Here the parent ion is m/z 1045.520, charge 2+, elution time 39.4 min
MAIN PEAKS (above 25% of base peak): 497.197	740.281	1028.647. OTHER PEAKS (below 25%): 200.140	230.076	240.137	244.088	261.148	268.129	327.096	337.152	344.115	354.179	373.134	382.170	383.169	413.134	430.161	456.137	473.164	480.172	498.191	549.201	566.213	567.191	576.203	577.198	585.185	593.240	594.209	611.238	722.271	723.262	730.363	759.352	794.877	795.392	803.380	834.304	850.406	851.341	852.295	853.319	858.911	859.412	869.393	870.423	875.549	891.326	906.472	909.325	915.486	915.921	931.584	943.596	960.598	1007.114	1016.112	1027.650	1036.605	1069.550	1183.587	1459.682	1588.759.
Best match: AKPKEADESLNFEEQILE
Estimated confidence: good
PTMs: none
Formula: C91H144N22O34
Share of listed intensity explained: 13%
Protein: Talin-1 (TLN1, Q9Y490)
Measured neutral mass: 2089.025 Da
Annotated peaks:
  261.148 y2
  200.140 b2
  1069.550 b10
  1183.587 b11
  1459.682 b13
  730.363 b13^2+
  1588.759 b14
  794.877 b14^2+
  858.911 b15^2+
  850.406 b15-17^2+
  859.412 b15^2+ M+1

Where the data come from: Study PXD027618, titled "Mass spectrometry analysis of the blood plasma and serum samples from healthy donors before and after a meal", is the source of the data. Source species: Homo sapiens. Serum mixed with guanidine hydrochloride; peptides separated from proteins by 10 kDa ultrafiltration; desalted on C18 SPE; nano-LC-MS/MS on Q Exactive HF, label-free. Sample details: material: blood serum; clinical group: healthy; extract: endogenous peptides (below 10 kDa ultrafiltrate, C18 desalted). The spectra come from peptides that were not subjected to protease digestion. MS instrument: Q Exactive HF.